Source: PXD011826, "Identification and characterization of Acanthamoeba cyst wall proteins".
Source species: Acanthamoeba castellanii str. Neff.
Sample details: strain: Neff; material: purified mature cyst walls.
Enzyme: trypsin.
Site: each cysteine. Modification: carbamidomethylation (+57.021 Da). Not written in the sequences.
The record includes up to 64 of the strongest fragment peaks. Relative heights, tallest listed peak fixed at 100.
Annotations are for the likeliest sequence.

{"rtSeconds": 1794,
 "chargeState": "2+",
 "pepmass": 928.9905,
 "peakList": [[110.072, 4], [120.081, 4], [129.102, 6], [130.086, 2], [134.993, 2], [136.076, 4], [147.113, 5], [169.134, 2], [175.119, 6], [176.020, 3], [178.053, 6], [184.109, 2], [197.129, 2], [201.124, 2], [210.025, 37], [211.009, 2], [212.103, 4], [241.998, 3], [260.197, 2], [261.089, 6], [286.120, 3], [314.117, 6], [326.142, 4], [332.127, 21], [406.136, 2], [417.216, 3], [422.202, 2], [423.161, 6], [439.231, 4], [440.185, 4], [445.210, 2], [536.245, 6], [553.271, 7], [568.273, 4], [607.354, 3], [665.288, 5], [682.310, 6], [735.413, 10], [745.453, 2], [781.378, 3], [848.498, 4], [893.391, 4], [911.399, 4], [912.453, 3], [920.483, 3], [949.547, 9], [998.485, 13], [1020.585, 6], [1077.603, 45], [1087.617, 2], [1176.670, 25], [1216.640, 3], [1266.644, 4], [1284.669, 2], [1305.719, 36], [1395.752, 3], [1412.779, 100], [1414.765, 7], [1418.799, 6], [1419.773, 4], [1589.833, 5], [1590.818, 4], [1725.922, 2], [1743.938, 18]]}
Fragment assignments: {"147.113": "y1 +K", "260.197": "y2 +L", "745.453": "y6", "1087.617": "y9 +LND", "1216.640": "y10 +E", "1412.779": "y12 +PV", "261.089": "b2 +EM", "332.127": "b3 +A", "445.210": "b4 +I", "129.102": "y1-H2O", "130.086": "y1-NH3", "1395.752": "y12-NH3", "314.117": "b3-H2O", "417.216": "a4", "920.483": "precursor-NH3++"}
Possible peptides: {"EMAIPVELNDRESLLK": "very high"}
Mods: none
Mass error: -2.6 ppm
Intensity explained: 32%
Backbone bonds with an ion: 8 of 15
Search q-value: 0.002
Protein: T-complex protein 1 subunit delta (ACA1_290270, L8HKR4)
Protein positions: 128-143
Taxon: Acanthamoeba castellanii
Observed mass: 1855.966 Da
Order not fixed by the main ion series: E1-M2, P5-V6, L8-D10, R11-L14
Likely interfering peptide: NPGGNIEVGATLGAGYIVR [z=2] - y1 175.119, b2 212.103, b5 440.185, b6 553.271, y5 607.354, y7 735.413, b8 781.378, y8 848.498, y9 949.547, y10 1020.585, y11 1077.603, y12 1176.670, y13 1305.719, y14 1418.799, y18 1743.938